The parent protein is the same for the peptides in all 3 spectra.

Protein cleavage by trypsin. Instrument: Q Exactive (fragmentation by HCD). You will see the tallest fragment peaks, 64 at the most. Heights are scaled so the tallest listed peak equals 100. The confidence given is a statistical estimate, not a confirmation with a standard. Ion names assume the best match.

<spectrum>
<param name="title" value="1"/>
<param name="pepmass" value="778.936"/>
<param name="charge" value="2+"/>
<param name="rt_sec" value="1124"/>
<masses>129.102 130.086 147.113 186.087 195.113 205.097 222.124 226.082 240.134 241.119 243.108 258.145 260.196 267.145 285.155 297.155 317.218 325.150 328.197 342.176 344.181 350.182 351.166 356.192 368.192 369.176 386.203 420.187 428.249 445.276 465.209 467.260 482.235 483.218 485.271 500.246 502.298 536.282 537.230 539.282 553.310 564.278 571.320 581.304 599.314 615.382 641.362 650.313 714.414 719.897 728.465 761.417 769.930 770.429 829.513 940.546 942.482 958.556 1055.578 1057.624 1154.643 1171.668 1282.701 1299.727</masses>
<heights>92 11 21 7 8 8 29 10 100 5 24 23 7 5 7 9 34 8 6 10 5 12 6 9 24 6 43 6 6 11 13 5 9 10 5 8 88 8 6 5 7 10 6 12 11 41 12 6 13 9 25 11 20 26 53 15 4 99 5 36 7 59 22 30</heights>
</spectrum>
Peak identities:
  129.102 y1-H2O
  130.086 y1-NH3
  147.113 y1
  186.087 internal GQ
  240.134 b2-H2O
  241.119 b2-NH3
  243.108 internal QN
  258.145 b2
  260.196 y2
  317.218 y3
  342.176 internal QNV
  344.181 internal ETL
  356.192 internal IGQG
  368.192 b3-H2O
  369.176 b3-NH3
  386.203 b3
  428.249 y4-NH3
  445.276 y4
  482.235 b4-H2O
  483.218 b4-NH3
  485.271 y5-NH3
  500.246 b4
  502.298 y5
  571.320 a5
  581.304 b5-H2O
  599.314 b5
  615.382 y6
  641.362 y12-H2O++
  714.414 y13++
  728.465 y7
  769.930 precursor-H2O++
  770.429 precursor-NH3++
  829.513 y8
  940.546 y9-H2O
  942.482 b8
  958.556 y9
  1055.578 b9
  1057.624 y10
  1154.643 y11-NH3
  1171.668 y11
  1282.701 y12-NH3
  1299.727 y12
Ranked matches: {"EKQNVETLIGQGIK": 0.99}

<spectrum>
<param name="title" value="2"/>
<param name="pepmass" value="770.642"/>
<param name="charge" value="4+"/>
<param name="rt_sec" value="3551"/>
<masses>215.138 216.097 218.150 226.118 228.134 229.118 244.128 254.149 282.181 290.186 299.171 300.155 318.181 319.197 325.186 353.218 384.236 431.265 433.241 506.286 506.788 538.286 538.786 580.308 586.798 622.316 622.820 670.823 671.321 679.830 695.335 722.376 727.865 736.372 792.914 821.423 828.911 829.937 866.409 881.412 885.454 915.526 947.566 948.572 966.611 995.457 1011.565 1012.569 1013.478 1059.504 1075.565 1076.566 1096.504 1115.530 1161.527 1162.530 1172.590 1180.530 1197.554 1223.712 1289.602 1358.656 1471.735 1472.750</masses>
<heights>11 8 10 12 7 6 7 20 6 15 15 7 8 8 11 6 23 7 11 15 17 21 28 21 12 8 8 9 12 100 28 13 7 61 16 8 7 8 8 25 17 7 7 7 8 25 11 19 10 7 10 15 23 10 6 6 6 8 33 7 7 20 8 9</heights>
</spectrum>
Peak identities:
  215.138 internal LT
  216.097 internal TN
  218.150 y2
  226.118 b2-H2O
  229.118 internal DI
  244.128 b2
  299.171 internal IGQ
  300.155 internal IAD
  319.197 y3
  433.241 y4
  580.308 y5
  586.798 b10++
  622.316 b11++
  622.820 b11++ iso1
  670.823 b12-H2O++
  671.321 b12-NH3++
  679.830 b12++
  695.335 y6
  727.865 b13-NH3++
  736.372 b13++
  792.914 b14++
  821.423 b15++
  881.412 y7
  885.454 b16++
  995.457 y8
  1059.504 b9
  1096.504 y9
  1172.590 b10
  1180.530 y10-NH3
  1197.554 y10
  1358.656 b12
  1471.735 b13
  1472.750 b13 iso1
Ranked matches: {"DKNSLTRDEIADIIGQITTNWDFNTAK": 0.99}

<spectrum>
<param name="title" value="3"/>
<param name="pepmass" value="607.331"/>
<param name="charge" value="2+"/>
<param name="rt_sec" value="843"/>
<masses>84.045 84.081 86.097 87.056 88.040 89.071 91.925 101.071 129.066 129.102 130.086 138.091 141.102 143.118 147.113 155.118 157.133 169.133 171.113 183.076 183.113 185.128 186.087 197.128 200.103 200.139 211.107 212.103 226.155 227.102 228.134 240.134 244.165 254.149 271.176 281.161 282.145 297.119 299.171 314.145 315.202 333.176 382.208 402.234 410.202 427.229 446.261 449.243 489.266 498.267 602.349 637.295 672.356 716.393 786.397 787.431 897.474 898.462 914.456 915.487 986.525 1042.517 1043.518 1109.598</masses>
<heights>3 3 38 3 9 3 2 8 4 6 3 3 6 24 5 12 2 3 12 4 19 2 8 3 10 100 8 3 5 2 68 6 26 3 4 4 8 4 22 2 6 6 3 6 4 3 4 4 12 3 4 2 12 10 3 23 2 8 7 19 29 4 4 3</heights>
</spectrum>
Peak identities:
  84.045 imm(Q-NH3)
  84.081 imm(K-NH3)
  86.097 imm(L/I)
  87.056 a1
  101.071 imm(Q)
  129.102 y1-H2O
  130.086 y1-NH3
  147.113 y1
  157.133 internal LA-CO
  185.128 internal LA
  186.087 internal AN
  200.103 internal AQ
  200.139 a2
  211.107 b2-NH3
  226.155 y2-H2O
  228.134 b2
  244.165 y2
  271.176 a3
  281.161 b3-H2O
  282.145 b3-NH3
  299.171 b3
  314.145 internal QAN
  315.202 y3
  402.234 y4
  410.202 b4-NH3
  427.229 b4
  449.243 y9-H2O++
  489.266 y5
  498.267 b5
  602.349 y6
  716.393 y7
  787.431 y8
  897.474 y9-H2O
  898.462 y9-NH3
  915.487 y9
  986.525 y10
Ranked matches: {"NLAQANLSSAPK": 0.99}
Another precursor seems to contribute: GLGAGANPEIGEK (2+), giving b2 171.113, y3 333.176, y4 446.261, y6 672.356, y7 786.397, y9 914.456, y11 1042.517

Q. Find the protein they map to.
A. Periplasmic sugar-binding protein (rbsB, B5Y8T2, Coprothermobacter proteolyticus).

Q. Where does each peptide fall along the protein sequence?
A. EKQNVETLIGQGIK (77-90), DKNSLTRDEIADIIGQITTNWDFNTAK (204-230), NLAQANLSSAPK (231-242).

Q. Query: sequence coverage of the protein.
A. They cover 14% of the protein, 53 of its 370 residues.